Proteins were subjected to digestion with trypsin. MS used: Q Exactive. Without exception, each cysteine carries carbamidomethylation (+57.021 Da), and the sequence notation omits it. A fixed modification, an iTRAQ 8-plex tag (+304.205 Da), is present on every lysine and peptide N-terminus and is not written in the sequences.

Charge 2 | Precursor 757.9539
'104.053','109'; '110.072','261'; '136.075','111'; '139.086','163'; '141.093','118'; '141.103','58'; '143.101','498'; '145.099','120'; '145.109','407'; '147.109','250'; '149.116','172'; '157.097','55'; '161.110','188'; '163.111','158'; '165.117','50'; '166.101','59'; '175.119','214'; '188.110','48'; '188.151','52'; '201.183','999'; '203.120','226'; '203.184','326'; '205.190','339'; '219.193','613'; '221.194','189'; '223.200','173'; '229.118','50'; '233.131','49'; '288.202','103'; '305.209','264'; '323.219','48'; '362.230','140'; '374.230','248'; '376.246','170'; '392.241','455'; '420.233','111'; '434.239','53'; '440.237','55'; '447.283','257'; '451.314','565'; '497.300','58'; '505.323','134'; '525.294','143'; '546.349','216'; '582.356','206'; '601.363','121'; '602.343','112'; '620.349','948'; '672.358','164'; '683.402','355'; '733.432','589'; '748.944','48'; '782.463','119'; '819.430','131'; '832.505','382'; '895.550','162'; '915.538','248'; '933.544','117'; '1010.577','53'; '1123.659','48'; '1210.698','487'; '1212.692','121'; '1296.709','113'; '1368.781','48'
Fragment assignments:
mz,ion
451.314,y1
582.356,y2
683.402,y3
782.463,y4
895.550,y5
1010.577,y6
1123.659,y7
392.241,b1
505.323,b2
620.349,b3
733.432,b4
832.505,b5
933.544,b6
602.343,b3-H2O
915.538,b6-H2O
748.944,p-H2O^2
104.053,M immonium
305.209,intact tag
Peptide: SLDLVTMK (prob. 99%)
Mods: only the fixed ones; Formula: C53[13C]14H119N15[15N]2O19S; Calculated monoisotopic mass: 1513.8999 Da; Explained intensity: 36%; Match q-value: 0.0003; Order taken from the database: none